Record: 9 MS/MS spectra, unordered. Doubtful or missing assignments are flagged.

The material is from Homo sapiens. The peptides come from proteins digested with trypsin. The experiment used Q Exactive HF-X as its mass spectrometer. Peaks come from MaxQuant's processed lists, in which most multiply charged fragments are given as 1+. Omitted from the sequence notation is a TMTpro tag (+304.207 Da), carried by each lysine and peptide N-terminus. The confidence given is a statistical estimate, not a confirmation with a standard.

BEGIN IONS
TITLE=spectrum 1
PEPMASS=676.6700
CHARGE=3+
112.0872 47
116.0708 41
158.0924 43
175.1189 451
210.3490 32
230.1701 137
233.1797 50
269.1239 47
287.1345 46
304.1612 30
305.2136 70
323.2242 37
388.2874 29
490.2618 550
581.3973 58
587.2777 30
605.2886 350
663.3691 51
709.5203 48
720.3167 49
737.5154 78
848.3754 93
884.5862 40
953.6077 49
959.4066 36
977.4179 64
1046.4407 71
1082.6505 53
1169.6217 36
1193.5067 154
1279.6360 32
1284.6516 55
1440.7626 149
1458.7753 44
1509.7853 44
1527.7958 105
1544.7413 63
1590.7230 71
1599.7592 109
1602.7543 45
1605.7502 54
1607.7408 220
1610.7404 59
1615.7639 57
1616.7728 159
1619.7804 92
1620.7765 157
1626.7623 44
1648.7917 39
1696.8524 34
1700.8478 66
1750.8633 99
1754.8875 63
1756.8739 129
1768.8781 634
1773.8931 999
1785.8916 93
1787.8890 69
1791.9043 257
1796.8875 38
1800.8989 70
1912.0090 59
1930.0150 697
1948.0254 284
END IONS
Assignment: KFS[+79.9663]EQDDSVER (0.99)
Monoisotopic mass: 2026.9858 Da | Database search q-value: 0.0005
Assignments:
immonium R-NH3	112.09
y1-NH3	158.09
y1	175.12
y2-NH3	287.13
y2	304.16
cleaved tag	305.21
y4	490.26
y5-H2O	587.28
y5	605.29
b6-H3PO4²⁺	663.37
a1	709.52
y6	720.32
b1	737.52
y7	848.38
b2	884.59
b3-H3PO4	953.61
y8-H2O	959.41
y8	977.42
y9-H3PO4	1046.44
b4-H3PO4	1082.65
y10-H3PO4	1193.51
b7-H3PO4	1440.76
b8-H3PO4	1527.80

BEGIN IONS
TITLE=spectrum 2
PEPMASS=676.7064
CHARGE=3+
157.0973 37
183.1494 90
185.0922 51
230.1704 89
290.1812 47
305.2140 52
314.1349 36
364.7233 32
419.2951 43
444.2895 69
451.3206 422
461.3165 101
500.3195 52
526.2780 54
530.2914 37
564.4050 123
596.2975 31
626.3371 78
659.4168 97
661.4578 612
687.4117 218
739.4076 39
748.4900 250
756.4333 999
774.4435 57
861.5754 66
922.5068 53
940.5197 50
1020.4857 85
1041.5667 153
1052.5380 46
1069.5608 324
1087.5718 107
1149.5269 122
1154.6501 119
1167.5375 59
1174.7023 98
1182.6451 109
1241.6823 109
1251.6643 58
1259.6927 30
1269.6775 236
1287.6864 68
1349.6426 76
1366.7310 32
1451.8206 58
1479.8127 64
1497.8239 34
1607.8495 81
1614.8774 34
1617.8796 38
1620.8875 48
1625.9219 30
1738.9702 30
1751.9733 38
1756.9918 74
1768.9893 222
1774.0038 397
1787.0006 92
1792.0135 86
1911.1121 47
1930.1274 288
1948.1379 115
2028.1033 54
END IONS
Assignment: RPES[+79.9663]PSEISPIK (0.95)
Monoisotopic mass: 2027.0950 Da | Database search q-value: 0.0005
Assignments:
internal PS-CO	157.10
internal PS	185.09
cleaved tag	305.21
internal PSE	314.13
y1	451.32
b1	461.32
y2	564.41
a3	659.42
y3	661.46
b3	687.41
y4	748.49
b4-H3PO4	756.43
y5	861.58
b6-H3PO4	940.52
b6-H2O	1020.49
b7-H3PO4	1069.56
b7-H2O	1149.53
b7	1167.54
y8	1174.70
b8-H3PO4	1182.65
b9-H3PO4	1269.68
b9-H2O	1349.64
b10-H3PO4	1366.73
b11-H3PO4	1479.81
parent	2028.10

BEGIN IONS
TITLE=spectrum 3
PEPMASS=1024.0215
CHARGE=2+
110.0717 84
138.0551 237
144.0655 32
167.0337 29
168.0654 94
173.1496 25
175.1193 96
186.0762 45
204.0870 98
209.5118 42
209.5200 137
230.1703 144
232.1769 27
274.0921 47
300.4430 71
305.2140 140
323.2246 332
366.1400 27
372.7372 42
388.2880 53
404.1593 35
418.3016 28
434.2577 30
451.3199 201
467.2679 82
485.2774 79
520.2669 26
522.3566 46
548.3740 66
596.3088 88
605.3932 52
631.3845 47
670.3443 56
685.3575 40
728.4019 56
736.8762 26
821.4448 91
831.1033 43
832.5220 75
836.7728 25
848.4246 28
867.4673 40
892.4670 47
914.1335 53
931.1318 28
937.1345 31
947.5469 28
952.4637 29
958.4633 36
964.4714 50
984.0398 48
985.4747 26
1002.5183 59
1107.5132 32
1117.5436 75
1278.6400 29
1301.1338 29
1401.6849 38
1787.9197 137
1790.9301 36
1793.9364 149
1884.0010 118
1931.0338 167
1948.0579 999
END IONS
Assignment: LS[+79.9663]RDEDDNLGPK (0.90)
Monoisotopic mass: 2046.0280 Da | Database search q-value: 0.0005
Assignments:
cleaved tag	305.21
b1	418.30
y1	451.32
y2	548.37
y8²⁺	596.31
y3	605.39
y5	832.52
y6	947.55
b5	985.47
b6-H3PO4	1002.52
b7-H3PO4	1117.54
b10-H3PO4	1401.68

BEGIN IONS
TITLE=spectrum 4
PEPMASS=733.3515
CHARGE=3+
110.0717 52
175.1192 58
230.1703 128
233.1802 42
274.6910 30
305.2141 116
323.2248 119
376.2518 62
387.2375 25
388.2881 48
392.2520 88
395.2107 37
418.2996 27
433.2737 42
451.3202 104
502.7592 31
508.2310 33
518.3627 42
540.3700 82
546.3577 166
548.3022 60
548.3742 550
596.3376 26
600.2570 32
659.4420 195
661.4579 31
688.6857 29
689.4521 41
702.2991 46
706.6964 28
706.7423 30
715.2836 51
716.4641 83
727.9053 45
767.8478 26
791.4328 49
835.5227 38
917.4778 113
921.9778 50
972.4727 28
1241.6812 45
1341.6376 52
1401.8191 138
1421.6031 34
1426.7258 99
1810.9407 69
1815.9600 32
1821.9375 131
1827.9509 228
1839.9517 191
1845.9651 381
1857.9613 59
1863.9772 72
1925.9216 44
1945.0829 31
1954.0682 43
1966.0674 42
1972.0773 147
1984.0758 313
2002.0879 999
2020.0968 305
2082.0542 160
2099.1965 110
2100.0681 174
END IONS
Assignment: SSS[+79.9663]SRGS[+79.9663]SYSSIPK (0.45); else SS[+79.9663]SSRGS[+79.9663]SYSSIPK (0.25); else SSSS[+79.9663]RGS[+79.9663]SYSSIPK (0.05)
Assignments (top candidate):
y2²⁺	274.69
cleaved tag	305.21
b1	392.25
y1	451.32
b7-H3PO4²⁺	508.23
b3-H3PO4	548.30
y2	548.37
y3	661.46
y11-H3PO4²⁺	727.91
b5-H3PO4	791.43
y5	835.52

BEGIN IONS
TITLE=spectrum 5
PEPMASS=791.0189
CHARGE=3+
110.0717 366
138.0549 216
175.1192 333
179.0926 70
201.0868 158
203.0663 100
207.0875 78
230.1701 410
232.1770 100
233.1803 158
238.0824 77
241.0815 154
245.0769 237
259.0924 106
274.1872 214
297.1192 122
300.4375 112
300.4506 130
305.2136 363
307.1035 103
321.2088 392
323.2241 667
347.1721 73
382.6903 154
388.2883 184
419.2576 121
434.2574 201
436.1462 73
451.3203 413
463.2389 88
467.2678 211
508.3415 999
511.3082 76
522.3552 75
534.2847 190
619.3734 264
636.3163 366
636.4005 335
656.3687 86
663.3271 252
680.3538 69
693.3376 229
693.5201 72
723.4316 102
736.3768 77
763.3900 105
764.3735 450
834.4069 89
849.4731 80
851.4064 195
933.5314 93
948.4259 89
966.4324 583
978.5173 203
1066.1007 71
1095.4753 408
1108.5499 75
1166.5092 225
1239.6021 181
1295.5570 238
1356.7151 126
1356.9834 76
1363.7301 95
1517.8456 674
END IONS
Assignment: ESDGASDEAEES[+79.9663]GSQGK (0.90); else ESDGASDEAEESGS[+79.9663]QGK (0.05)
Monoisotopic mass: 2370.0357 Da | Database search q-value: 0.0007
Assignments (top candidate):
internal EA	201.09
internal SD	203.07
internal EE-H2O	241.08
internal DE	245.08
internal EE	259.09
cleaved tag	305.21
b1	434.26
y1	451.32
y2	508.34
y3-NH3	619.37
b3	636.32
y3	636.40
b4	693.34
y4	723.43
a5	736.38
b5	764.37
y6-H3PO4	849.47
b6	851.41
b7-H2O	948.43
b7	966.43
y7-H3PO4	978.52
b8	1095.48
b9	1166.51
b10	1295.56

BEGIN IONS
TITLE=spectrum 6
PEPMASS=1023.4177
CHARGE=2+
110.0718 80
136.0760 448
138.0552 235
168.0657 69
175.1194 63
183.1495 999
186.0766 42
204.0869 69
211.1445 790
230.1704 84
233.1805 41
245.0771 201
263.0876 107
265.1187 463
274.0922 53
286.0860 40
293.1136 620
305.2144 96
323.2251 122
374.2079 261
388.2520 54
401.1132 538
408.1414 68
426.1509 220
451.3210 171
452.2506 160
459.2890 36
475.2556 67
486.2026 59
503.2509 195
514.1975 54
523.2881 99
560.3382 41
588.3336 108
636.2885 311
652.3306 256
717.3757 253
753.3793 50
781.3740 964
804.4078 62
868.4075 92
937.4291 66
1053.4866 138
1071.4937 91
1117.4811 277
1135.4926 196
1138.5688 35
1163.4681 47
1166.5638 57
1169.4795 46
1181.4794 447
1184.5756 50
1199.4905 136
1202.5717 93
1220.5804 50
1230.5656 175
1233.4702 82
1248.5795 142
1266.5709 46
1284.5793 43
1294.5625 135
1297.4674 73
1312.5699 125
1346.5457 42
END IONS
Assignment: M[+15.9949]AEESS[+79.9663]M[+15.9949]DLPIYED (0.95)
Monoisotopic mass: 2044.8219 Da | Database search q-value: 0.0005
Assignments:
immonium Y	136.08
y2-H2O	245.08
y2	263.09
cleaved tag	305.21
internal PIY	374.21
y3-H2O	408.14
y3	426.15
b1	452.25
b2-CH4SO	459.29
internal PIYE	503.25
b2	523.29
b3-CH4SO	588.33
y5	636.29
b3	652.33
b4-CH4SO	717.38
a4	753.38
b4	781.37
b5-CH4SO	804.41
b5	868.41
b6-H3PO4	937.43
b8-H3PO4	1199.49
b8-CH4SO	1233.47
b8	1297.47
b9-H3PO4	1312.57
b9-CH4SO	1346.55

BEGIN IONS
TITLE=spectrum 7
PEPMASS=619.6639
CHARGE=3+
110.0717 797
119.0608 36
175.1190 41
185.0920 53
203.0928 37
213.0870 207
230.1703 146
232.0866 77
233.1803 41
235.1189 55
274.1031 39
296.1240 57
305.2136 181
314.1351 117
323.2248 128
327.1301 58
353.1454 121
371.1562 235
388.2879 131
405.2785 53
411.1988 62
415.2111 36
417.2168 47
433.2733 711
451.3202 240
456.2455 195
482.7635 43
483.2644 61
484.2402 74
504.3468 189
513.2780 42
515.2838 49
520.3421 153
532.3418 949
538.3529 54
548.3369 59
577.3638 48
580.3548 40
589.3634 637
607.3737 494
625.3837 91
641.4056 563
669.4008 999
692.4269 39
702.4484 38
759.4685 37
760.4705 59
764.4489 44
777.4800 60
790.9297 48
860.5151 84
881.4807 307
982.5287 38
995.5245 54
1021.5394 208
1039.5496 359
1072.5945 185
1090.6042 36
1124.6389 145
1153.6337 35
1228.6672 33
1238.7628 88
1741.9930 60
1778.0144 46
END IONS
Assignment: QVHPDTGIS[+79.9663]SK (0.65); else QVHPDTGISS[+79.9663]K (0.30)
Assignments (top candidate):
immonium H	110.07
internal PD-CO	185.09
internal PD	213.09
internal HP	235.12
internal DTG	274.10
internal PDT-H2O	296.12
cleaved tag	305.21
internal PDT	314.14
internal PDTG	371.16
a1	405.28
b1	433.27
y1	451.32
b6-H2O²⁺	482.76
internal PDTGI	484.24
a2	504.35
y2-H2O	520.34
b2	532.34
y2	538.35
y3-H3PO4	607.37
a3	641.41
b3	669.40
y5-H3PO4	777.48
b5	881.48
b6	982.53
b7-H2O	1021.54
b7	1039.55
y8-H3PO4	1090.60

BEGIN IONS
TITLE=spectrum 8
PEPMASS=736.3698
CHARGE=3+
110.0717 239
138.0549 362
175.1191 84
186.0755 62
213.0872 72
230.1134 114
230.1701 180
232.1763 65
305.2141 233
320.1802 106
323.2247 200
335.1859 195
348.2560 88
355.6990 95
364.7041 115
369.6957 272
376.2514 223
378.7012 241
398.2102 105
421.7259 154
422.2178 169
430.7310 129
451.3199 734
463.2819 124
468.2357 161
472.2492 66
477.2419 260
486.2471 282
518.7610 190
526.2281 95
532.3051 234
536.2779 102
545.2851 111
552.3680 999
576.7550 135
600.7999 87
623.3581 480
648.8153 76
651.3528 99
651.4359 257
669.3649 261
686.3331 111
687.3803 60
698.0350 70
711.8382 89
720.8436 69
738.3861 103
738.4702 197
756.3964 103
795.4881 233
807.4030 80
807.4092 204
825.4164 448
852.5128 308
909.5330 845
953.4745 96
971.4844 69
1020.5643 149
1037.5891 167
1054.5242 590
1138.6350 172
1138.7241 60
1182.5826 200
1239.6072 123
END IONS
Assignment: ASS[+79.9663]HSSQTQGGGSVTK (0.60); else ASSHS[+79.9663]SQTQGGGSVTK (0.35)
Assignments (top candidate):
immonium H	110.07
internal QT	230.11
cleaved tag	305.21
b4-H3PO4²⁺	335.19
a1	348.26
b1	376.25
b5-H3PO4²⁺	378.70
b6-H3PO4²⁺	422.22
y1	451.32
b2	463.28
b7-H3PO4²⁺	486.25
b7-H2O²⁺	526.23
b3-H3PO4	532.31
y2	552.37
b8-H2O²⁺	576.76
b9-H3PO4²⁺	600.80
y3	651.44
b4-H3PO4	669.36
b12-H3PO4²⁺	686.33
y4	738.47
b5-H3PO4	756.40
y5	795.49
y6	852.51
y7	909.53
b7-H3PO4	971.48
y8-NH3	1020.56
y8	1037.59
y9	1138.64

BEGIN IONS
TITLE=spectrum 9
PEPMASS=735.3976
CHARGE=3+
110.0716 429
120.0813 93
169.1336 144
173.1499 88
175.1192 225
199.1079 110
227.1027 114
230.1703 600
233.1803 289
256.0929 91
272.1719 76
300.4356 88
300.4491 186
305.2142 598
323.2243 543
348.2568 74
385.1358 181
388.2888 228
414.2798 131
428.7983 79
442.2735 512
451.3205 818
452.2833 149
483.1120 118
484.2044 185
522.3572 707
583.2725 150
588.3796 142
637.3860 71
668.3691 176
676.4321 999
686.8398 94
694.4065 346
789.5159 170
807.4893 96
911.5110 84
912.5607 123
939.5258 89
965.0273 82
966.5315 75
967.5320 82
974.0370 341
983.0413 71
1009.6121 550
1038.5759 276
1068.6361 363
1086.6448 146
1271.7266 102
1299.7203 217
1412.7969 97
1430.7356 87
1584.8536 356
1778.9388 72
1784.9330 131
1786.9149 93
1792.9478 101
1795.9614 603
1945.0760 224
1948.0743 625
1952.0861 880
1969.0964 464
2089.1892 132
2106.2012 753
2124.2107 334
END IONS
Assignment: FKSDS[+79.9663]GSLGDAK (0.35); else FKS[+79.9663]DSGSLGDAK (0.35); else FKSDSGS[+79.9663]LGDAK (0.30)
Assignments (top candidate):
immonium F	120.08
cleaved tag	305.21
y1	451.32
b1	452.28
y2	522.36
y3	637.39
y4	694.41
y5	807.49
b4-H2O	1068.64
b4	1086.64
b7-H3PO4	1299.72
b8-H3PO4	1412.80
b10-H3PO4	1584.85